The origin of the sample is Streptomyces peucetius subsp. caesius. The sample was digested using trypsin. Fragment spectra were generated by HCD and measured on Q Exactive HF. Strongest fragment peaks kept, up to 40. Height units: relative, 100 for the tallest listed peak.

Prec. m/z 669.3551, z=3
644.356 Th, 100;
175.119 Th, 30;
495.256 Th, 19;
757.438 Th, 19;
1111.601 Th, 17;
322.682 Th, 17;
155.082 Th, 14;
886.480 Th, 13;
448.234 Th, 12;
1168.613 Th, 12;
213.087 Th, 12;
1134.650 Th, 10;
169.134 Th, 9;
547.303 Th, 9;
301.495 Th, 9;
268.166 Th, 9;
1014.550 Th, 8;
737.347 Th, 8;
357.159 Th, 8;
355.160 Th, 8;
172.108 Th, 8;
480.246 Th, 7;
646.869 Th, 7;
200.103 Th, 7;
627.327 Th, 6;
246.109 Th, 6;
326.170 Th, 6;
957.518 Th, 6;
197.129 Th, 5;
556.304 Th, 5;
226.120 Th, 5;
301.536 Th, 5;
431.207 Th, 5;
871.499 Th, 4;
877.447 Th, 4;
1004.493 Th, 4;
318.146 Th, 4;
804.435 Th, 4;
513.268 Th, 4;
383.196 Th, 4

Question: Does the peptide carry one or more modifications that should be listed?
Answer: Yes: carbamidomethylation on C18.

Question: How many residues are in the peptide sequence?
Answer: Residue count: 20.

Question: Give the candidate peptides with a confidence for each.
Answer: SGTPGLPDLGPGAELPVC[+57.0215]LR
Estimated confidence: 0.99

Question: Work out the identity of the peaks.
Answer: 644.356 = y5, 175.119 = y1, 495.256 = b6-H2O, 757.438 = y6, 1111.601 = y10, 322.682 = y5++, 155.082 = PG internal, 886.480 = y7, 448.234 = y3, 1168.613 = y11, 213.087 = PD internal, 169.134 = PV-CO internal, 547.303 = y4, 268.166 = PGL internal, 1014.550 = y9, 357.159 = PVC[+57.0215] internal, 355.160 = PGAE internal, 480.246 = PGLPD internal, 627.327 = y5-NH3, 246.109 = b3, 326.170 = LPD internal, 957.518 = y8, 197.129 = PV internal, 556.304 = y10++, 226.120 = PGA internal, 431.207 = y3-NH3, 877.447 = b10-H2O, 513.268 = b6, 383.196 = GLPD internal

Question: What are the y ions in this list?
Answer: y1, y3, y4, y5, y6, y7, y8, y9, y10 and y11.